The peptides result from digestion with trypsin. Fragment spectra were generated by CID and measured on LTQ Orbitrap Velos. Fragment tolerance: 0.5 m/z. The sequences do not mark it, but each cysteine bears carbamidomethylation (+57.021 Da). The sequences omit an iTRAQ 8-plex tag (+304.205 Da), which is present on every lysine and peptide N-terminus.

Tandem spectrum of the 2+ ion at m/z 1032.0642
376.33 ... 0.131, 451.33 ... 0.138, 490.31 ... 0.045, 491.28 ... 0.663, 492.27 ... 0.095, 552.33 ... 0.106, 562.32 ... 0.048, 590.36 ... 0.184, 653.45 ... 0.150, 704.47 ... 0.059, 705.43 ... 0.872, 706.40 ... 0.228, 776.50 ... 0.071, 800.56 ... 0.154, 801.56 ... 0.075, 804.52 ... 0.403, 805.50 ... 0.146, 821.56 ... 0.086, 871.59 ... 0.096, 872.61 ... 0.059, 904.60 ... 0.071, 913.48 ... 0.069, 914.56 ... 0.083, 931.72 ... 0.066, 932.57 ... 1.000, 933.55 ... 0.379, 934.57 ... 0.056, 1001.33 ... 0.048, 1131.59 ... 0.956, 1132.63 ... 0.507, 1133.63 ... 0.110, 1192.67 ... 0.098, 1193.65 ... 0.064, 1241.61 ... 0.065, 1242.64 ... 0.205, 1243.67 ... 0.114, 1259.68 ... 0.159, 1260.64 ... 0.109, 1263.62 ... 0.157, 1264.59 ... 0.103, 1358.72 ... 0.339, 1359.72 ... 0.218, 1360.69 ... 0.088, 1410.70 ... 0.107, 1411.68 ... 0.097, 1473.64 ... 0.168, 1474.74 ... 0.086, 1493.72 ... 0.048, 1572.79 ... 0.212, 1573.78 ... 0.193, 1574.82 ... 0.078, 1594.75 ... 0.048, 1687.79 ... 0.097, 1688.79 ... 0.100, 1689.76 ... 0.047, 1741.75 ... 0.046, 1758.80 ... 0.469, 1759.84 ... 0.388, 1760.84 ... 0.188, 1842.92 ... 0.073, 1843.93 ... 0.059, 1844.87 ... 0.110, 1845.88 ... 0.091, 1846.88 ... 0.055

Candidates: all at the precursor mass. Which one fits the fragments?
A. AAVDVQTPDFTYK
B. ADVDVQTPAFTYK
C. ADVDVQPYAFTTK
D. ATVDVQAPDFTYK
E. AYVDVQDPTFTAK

Answer: C

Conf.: high
Peak labels:
ion	m/z
b6	932.57
y7	1131.59
b4	705.43
b2	491.28
y7 13C	1132.63
b5	804.52
b6 13C	933.55
y9	1358.72
b4 13C	706.40
y9 13C	1359.72
y11	1572.79
y8-17	1242.64
y11 13C	1573.78
b3	590.36
y10	1473.64
y8	1259.68
b9	1263.62
y4	800.56
y3	653.45
b5 13C	805.50
y1	451.33
b1	376.33
y8-17 13C	1243.67
y8 13C	1260.64
b10	1410.70
y2	552.33
b9 13C	1264.59
y12 13C	1688.79
b8	1192.67
b10 13C	1411.68
y12	1687.79
y5	871.59
b2 13C	492.27
y10 13C	1474.74
b6-18	914.56
y4 13C	801.56
a5	776.50
a6	904.60
y8-18	1241.61
b8 13C	1193.65
y5 13C	872.61
b11-18	1493.72
a3	562.32
b12-18	1594.75